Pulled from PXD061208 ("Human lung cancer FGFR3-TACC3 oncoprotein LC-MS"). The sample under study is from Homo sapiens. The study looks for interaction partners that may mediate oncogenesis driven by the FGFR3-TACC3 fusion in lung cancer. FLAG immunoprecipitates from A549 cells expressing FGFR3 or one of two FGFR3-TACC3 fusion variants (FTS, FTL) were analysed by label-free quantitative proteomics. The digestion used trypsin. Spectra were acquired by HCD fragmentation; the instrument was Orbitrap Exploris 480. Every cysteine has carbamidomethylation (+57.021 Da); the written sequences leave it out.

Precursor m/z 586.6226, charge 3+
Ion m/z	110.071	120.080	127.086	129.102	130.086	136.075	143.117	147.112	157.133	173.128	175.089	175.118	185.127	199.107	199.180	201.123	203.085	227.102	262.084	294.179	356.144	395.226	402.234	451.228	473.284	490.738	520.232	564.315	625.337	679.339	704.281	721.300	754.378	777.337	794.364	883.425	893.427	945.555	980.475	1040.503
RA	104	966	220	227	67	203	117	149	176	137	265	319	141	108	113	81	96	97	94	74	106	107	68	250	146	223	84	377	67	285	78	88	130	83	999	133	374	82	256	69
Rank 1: LASEYLTPEEMVTFK, 0.99
PTMs: none; Error: -7.6 ppm; Intensity explained: 43%; Backbone bonds with an ion: 9 of 14; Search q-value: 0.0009; Source protein: U4/U6.U5 tri-snRNP-associated protein 1 (SART1, O43290); Taxon: Homo sapiens; Observed mass: 1756.846 Da; Order not shown by the fragments: L1-A2, S3-E4, Y5-T7, M11-V12
Interpreted peaks: y(1) at 147.112 | y(2) at 294.179 | y(3) at 395.226 | y(5) at 625.337 | y(6) at 754.378 | y(7) at 883.425 | y(8) at 980.475 | y(8)^2 at 490.738 | y(11)^2 at 679.339 | b(2) at 185.127 | y(1)-18 at 129.102 | y(1)-17 at 130.086 | a(2) at 157.133 | internal PEE at 356.144 | imm(F) at 120.080 | imm(Y) at 136.075